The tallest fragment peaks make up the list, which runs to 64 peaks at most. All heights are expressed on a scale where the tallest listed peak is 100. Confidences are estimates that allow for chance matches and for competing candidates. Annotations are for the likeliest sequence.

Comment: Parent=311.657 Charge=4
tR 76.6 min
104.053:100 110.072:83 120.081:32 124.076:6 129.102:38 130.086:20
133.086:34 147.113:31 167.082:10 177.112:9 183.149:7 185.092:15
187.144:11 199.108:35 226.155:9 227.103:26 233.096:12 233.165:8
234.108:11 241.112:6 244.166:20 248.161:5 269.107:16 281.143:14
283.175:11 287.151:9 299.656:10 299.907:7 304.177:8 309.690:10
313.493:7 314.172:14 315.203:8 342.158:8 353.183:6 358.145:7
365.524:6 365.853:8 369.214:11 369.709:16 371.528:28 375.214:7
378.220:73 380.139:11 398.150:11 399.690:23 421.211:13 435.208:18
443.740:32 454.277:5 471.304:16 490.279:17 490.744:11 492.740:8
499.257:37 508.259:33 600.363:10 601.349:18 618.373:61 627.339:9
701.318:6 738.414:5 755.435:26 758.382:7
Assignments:
147.113 y1
244.166 y2
315.203 y3
471.304 y4
618.373 y5
309.690 y5++
755.435 y6
378.220 y6++
443.740 y7++
508.259 y8++
371.528 y9+++
358.145 b3
129.102 y1-H2O
130.086 y1-NH3
226.155 y2-H2O
454.277 y4-NH3
601.349 y5-NH3
369.709 y6-NH3++
499.257 y8-H2O++
199.108 internal PE-CO
227.103 internal PE
241.112 internal MH-CO
269.107 internal MH
304.177 internal FR
375.214 internal FRA
380.139 internal EMH-H2O
398.150 internal EMH
104.053 Imm-M
110.072 Imm-H
120.081 Imm-F
Possible sequences:
* MPEMHFRAPK 99%
Molecular formula: C55H86N16O13S2; Explained intensity: 69%; Bonds covered: 9 of 9; Order taken from the database: none

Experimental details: Sample from Homo sapiens. Sample details: method: Q Exactive, LC-MS/MS. The digest was prepared with trypsin. For these spectra the fragmentation method was HCD.